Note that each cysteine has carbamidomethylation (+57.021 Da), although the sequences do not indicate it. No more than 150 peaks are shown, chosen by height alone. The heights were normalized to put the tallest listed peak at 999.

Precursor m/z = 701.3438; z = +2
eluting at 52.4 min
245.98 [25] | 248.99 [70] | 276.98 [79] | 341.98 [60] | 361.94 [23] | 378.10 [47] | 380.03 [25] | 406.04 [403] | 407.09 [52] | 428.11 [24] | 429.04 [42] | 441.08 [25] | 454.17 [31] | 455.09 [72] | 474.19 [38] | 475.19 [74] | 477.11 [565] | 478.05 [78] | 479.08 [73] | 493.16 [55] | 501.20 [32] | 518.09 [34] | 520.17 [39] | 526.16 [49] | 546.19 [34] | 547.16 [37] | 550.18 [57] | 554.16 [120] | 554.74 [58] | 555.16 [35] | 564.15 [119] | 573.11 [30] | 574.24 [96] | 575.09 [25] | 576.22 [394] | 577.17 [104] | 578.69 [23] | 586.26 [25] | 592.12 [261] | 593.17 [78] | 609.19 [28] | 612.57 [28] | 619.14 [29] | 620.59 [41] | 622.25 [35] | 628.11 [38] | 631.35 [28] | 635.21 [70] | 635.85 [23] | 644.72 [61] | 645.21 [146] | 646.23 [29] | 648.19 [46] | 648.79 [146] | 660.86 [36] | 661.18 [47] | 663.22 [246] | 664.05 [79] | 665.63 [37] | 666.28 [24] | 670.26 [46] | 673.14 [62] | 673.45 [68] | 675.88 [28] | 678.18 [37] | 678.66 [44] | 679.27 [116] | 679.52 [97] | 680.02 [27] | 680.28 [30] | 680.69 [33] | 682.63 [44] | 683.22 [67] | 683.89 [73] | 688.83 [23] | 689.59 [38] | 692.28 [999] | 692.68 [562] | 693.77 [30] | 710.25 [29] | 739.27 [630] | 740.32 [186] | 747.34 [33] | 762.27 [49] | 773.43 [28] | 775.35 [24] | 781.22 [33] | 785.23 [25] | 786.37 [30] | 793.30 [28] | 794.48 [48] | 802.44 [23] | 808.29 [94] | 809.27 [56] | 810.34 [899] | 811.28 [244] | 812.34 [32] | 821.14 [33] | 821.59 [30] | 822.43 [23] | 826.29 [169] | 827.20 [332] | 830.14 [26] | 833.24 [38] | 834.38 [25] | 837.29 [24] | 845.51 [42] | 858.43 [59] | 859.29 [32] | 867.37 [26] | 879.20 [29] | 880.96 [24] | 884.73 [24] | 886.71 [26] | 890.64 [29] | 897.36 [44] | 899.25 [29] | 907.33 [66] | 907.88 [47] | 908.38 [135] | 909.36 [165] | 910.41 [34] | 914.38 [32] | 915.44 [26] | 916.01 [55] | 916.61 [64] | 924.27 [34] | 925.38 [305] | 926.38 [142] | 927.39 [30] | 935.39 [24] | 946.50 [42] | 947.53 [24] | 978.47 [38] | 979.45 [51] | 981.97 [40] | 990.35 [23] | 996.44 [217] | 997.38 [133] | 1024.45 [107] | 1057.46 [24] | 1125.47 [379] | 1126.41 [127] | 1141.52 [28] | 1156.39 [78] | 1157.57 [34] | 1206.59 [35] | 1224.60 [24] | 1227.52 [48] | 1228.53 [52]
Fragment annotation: 245.98 y2; 406.04 y3; 477.11 y4; 576.22 y5; 739.27 y6; 810.34 y7; 909.36 y8; 1024.45 y9; 1125.47 y10; 276.98 b2; 378.10 b3; 493.16 b4; 592.12 b5; 663.22 b6; 826.29 b7; 925.38 b8; 996.44 b9; 1156.39 b10; 1227.52 b11; 793.30 y7-17; 554.16 y10-18^2; 475.19 b4-18; 574.24 b5-18; 645.21 b6-18; 808.29 b7-18; 907.33 b8-18; 564.15 a5; 692.28 prec-18^2; 407.09 y3+i; 478.05 y4+i; 575.09 b5-18+i; 577.17 y5+i; 593.17 b5+i; 646.23 b6-18+i; 664.05 b6+i; 740.32 y6+i; 809.27 b7-18+i; 811.28 y7+i; 910.41 y8+i; 926.38 b8+i; 997.38 b9+i; 1126.41 y10+i; 1157.57 b10+i
Matches:
1) IYTDVAYVACAR - 99%
Chemical formula: C62H96N16O19S | Error: -2.0 ppm | Explained intensity: 61% | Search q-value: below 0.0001 | Measured neutral mass: 1400.673 Da | Order taken from the database: I1-Y2

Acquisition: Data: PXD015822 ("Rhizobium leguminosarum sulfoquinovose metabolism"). The sample derives from Rhizobium cf. leguminosarum. Recorded for this sample: material: whole cell lysate; treatment: sulfoquinovose. Proteins were proteolysed with trypsin. The instrument was LTQ Orbitrap Elite, and the fragmentation method was CID. The fragment scans are low resolution (about ±0.5 m/z).